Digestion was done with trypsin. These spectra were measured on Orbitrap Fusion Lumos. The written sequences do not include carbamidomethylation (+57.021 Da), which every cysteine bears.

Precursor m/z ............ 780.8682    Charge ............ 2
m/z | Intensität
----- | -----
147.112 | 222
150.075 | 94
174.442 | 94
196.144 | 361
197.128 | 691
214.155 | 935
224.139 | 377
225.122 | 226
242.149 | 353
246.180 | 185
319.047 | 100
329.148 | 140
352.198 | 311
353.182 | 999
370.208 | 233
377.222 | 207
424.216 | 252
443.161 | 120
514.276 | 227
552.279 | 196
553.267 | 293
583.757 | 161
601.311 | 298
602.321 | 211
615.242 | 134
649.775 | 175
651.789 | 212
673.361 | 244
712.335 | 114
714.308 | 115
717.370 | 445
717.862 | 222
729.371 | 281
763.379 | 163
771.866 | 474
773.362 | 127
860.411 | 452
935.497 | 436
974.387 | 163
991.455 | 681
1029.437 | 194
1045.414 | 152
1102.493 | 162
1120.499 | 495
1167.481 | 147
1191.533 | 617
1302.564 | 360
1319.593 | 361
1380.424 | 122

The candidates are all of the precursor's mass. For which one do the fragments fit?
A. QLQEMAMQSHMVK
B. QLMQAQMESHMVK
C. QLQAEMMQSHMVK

Answer: C (QLQAEMMQSHMVK).

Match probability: 99%
Peak annotations: 147.112 is y1, 246.180 is y2, 377.222 is y3, 514.276 is y4, 601.311 is y5, 729.371 is y6, 860.411 is y7, 991.455 is y8, 1120.499 is y9, 1191.533 is y10, 1319.593 is y11, 242.149 is b2, 370.208 is b3, 712.335 is y6-NH3, 1102.493 is y9-H2O, 1302.564 is y11-NH3, 651.789 is y11-NH3++, 224.139 is b2-H2O, 225.122 is b2-NH3, 352.198 is b3-H2O, 353.182 is b3-NH3, 424.216 is b4-NH3, 552.279 is b5-H2O, 553.267 is b5-NH3, 1029.437 is b9-H2O, 1167.481 is b10-NH3, 583.757 is b10-H2O++, 649.775 is b11-NH3++, 214.155 is a2, 771.866 is precursor-H2O++, 329.148 is QAE internal